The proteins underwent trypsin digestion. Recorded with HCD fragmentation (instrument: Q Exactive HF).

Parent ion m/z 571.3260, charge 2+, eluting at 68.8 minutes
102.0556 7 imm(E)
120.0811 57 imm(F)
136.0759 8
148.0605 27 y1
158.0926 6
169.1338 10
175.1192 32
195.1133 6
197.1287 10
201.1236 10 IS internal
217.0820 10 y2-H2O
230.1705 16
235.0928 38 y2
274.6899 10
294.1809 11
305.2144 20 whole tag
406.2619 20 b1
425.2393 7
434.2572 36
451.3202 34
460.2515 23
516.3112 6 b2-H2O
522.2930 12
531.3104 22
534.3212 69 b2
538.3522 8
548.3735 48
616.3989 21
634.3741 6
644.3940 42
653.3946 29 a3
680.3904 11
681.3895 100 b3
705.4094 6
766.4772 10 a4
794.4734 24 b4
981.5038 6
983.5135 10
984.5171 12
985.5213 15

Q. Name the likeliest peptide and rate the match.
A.
#1 [TMTpro]-TQFIISE: 0.98

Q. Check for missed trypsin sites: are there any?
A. No.

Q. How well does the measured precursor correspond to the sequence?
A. Taking 571.3248 as the calculated m/z, the error equals +2.0 ppm.

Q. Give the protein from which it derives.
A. Large ribosomal subunit protein uL16c (rpl16, P56793), residues 129 to 135.

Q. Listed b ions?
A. b1, b2, b3 and b4.